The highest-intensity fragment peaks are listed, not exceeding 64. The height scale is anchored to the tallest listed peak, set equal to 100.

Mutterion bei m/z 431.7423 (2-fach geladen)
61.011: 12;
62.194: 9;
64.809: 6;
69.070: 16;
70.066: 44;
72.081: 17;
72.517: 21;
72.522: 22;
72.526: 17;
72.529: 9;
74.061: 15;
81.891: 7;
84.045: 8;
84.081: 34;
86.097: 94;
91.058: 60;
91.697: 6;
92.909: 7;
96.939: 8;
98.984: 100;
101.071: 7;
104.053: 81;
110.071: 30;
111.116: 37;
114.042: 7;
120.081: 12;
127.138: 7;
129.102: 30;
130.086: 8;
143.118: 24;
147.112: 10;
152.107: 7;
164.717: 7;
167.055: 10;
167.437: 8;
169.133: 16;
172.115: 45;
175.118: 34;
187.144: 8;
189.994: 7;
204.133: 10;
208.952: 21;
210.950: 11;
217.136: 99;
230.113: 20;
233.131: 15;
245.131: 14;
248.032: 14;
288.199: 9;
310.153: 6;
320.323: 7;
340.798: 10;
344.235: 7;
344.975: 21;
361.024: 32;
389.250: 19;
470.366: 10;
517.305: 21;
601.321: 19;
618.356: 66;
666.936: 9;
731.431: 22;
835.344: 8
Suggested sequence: MLTQTLR
Estimated confidence: very strong, 99%
Runners-up: none
Mods: none
Formula: C36H67N11O11S
Share of listed intensity explained: 35%
Cleavages seen: 6 of 6
Protein match: Putative HTH-type transcriptional regulator YtfH (NITMOv2_1944, A0A0K2GBN6)
Residues: 38-44
Annotated peaks:
* 217.14 = a2
* 86.10 = imm(L/I)
* 104.05 = imm(M)
* 618.36 = y5
* 175.12 = y1
* 731.43 = y6
* 517.31 = y4
* 389.25 = y3
* 74.06 = imm(T)
* 245.13 = b2
* 288.20 = y2
* 84.05 = imm(Q-NH3)
* 101.07 = imm(Q)

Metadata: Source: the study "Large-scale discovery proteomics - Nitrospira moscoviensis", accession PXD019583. The sample was obtained from Nitrospira moscoviensis. Sample details: run type: fraction series; strain: M-1; genome: NZ_CP011801.1; material: cells; medium: NOB mineral salts medium with nitrite; setting: membrane bioreactor, steady state; extract: soluble protein fraction, high pH reversed-phase fractionated; fraction: high pH fraction 5. Proteins were subjected to digestion with trypsin. The mass spectrometer was Q Exactive.